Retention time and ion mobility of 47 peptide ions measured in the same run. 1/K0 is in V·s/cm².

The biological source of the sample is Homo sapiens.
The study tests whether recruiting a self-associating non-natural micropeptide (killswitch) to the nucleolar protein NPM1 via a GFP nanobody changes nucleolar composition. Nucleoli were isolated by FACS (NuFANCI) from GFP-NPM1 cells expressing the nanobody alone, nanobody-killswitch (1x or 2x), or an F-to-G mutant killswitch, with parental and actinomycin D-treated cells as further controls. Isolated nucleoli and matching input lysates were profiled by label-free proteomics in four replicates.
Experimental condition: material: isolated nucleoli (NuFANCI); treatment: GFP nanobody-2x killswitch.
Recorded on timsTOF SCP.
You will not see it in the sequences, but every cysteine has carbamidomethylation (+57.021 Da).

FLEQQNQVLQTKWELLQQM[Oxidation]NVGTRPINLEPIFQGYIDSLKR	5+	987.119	59.3	1.126
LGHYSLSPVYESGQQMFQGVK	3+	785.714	41.5	0.927
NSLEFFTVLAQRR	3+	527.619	47.0	0.818
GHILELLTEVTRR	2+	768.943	43.5	1.075
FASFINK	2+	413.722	27.6	0.728
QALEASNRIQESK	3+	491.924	14.6	0.786
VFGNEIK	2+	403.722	19.8	0.748
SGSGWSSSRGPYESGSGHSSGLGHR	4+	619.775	15.7	0.862
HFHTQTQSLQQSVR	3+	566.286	15.6	0.837
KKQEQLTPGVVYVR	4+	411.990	24.1	0.759
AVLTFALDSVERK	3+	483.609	41.1	0.779
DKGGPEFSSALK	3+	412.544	22.7	0.722
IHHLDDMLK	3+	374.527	22.4	0.723
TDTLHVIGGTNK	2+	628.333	20.3	0.922
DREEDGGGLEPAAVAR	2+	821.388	21.1	1.022
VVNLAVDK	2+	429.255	21.6	0.748
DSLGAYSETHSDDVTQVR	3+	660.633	24.1	0.906
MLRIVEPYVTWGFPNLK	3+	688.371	54.5	0.862
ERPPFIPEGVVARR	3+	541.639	31.0	0.863
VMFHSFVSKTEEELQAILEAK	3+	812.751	58.5	0.956
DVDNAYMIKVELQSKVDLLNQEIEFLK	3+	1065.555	60.8	1.168
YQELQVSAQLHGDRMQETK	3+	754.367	25.8	0.956
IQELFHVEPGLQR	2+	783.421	36.6	1.051
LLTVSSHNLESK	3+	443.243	22.4	0.719
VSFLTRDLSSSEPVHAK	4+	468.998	30.3	0.783
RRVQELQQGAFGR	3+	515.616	17.1	0.797
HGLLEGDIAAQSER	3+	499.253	27.8	0.786
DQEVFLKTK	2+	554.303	22.8	0.850
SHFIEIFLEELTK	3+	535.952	60.3	0.772
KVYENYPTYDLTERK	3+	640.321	24.5	0.870
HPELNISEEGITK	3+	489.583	27.1	0.789
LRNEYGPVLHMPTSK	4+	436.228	28.3	0.756
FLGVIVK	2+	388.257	36.2	0.729
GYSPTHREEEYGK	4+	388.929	11.5	0.720
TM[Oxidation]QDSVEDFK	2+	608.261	18.9	0.900
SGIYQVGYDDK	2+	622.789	23.9	0.908
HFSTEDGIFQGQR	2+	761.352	26.3	0.996
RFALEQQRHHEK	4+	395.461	11.2	0.689
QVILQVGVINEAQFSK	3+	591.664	45.1	0.889
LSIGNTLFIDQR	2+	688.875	43.8	0.976
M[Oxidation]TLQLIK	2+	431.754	36.3	0.772
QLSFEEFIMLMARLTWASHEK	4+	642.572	63.2	0.896
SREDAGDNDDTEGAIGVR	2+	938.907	17.0	1.073
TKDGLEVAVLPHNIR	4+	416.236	32.5	0.784
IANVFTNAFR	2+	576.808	40.8	0.857
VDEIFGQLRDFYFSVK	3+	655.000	55.0	0.848
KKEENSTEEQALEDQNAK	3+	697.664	12.8	0.850